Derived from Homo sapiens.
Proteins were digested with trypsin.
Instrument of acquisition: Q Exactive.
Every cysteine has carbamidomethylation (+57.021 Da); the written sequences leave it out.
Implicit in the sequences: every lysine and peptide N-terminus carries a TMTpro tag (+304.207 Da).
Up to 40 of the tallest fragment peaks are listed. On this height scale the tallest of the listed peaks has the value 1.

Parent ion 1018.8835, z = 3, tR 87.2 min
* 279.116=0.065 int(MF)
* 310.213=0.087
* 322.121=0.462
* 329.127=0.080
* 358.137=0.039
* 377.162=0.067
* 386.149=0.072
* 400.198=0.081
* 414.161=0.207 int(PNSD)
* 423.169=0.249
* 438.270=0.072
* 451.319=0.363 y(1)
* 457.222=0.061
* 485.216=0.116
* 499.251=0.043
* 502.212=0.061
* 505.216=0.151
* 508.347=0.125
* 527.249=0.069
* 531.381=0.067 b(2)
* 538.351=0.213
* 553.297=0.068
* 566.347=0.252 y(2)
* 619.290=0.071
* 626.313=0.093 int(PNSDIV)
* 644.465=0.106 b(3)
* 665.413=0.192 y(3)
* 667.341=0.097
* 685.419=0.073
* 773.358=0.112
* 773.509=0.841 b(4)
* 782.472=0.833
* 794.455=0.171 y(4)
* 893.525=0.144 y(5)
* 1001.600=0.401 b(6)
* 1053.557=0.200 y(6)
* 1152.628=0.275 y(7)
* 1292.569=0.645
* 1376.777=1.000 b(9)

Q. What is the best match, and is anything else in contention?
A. LLLEPMFEVPNSDIVCVEVDK
Match confidence: almost certain, 99%